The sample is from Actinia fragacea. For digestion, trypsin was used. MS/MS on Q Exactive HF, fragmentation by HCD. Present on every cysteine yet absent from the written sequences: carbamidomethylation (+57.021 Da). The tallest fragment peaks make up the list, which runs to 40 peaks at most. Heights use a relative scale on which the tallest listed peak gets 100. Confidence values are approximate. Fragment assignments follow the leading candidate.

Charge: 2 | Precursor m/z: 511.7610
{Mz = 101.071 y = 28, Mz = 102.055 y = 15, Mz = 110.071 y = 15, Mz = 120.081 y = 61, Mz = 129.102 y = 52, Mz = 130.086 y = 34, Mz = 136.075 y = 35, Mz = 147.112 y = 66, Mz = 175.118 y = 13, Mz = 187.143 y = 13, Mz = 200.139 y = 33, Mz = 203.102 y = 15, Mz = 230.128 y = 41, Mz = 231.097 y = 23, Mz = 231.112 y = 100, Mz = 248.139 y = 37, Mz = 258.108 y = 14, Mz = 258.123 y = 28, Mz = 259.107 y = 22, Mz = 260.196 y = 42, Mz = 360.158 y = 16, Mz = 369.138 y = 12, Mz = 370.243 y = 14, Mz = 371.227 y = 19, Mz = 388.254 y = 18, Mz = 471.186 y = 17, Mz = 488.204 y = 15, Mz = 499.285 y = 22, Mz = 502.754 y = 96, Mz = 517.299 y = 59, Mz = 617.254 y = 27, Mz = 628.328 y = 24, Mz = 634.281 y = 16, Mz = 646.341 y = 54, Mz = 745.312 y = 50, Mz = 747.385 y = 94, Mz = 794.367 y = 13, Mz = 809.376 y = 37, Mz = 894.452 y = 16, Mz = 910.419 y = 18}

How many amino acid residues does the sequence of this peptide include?
Peptide length = 8 residues.

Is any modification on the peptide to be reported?
No, none to report.

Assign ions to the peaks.
y1 +K = 147.112; y2 +L = 260.196; y3 +Q = 388.254; y4 +E = 517.299; y5 +E = 646.341; y6 +T = 747.385; y7 +F = 894.452; y1-H2O = 129.102; y1-NH3 = 130.086; y3-H2O = 370.243; y3-NH3 = 371.227; y4-H2O = 499.285; y5-H2O = 628.328; b2-H2O = 258.123; b2-NH3 = 259.107; b3-NH3 = 360.158; b5-H2O = 617.254; b6-H2O = 745.312; a1 = 101.071; a2 = 248.139; parent-H2O++ = 502.754; internal TE-CO = 203.102; internal TE = 231.097; internal EQ = 258.108; E immonium = 102.055; F immonium = 120.081

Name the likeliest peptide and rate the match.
{"QFTEEQLK": 0.99}

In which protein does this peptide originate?
Myophilin-like isoform X1 (LOC116302598, A0A6P8IMJ4, Actinia tenebrosa), residues 157 to 164.

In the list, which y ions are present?
y1, y2, y3, y4, y5, y6 and y7.

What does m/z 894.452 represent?
m/z 894.452 represents y7, namely the last 7 residues (FTEEQLK), charge 1+.

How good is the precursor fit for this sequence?
The calculated value is m/z 511.7613, and the resulting error is -0.6 ppm.